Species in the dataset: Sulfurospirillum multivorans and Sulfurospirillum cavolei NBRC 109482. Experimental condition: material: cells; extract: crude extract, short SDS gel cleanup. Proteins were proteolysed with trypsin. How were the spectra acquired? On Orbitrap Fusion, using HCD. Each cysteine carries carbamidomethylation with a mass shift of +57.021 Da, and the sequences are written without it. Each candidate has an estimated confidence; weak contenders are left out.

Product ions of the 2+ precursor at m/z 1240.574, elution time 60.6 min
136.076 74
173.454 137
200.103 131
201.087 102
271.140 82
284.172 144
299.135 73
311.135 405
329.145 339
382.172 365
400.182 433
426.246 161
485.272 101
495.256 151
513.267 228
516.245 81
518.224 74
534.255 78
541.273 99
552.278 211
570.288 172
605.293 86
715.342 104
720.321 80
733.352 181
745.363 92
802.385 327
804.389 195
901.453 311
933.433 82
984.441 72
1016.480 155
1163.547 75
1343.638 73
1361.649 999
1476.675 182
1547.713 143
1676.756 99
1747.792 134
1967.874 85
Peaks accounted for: 284.172 y2 +HK, 426.246 y4 +AA, 541.273 y5 +D, 745.363 y7 +GF, 802.385 y8 +G, 901.453 y9 +V, 1016.480 y10 +D, 1163.547 y11 +F, 1361.649 y13 +PT, 1476.675 y14 +D, 1547.713 y15 +A, 1676.756 y16 +E, 1747.792 y17 +A, 1967.874 y19 +GY, 984.441 y19++, 201.087 b2 +EA, 329.145 b3 +Q, 400.182 b4 +A, 513.267 b5 +L, 570.288 b6 +G, 733.352 b7 +Y, 804.389 b8 +A, 933.433 b9 +E, 1343.638 y13-H2O, 311.135 b3-H2O, 382.172 b4-H2O, 495.256 b5-H2O, 552.278 b6-H2O, 715.342 b7-H2O, 485.272 a5, 200.103 internal-AQ, 271.140 internal-AQA, 136.076 immonium Y
Rank 1: EAQALGYAEADPTFDVGGFDAAHK
Probability correct: 0.99
Alternatives: none found
Mods: none
Chemical formula: C110H158N28O38
Calculated mass: 2479.1292 Da
Share of listed intensity explained: 91%
Cleavages seen: 18 of 23
Protein: Homoserine dehydrogenase (hom, A0AA86AKZ4)
Position in protein: 175-198
Organism: Sulfurospirillum multivorans
Measured neutral mass: 2479.133 Da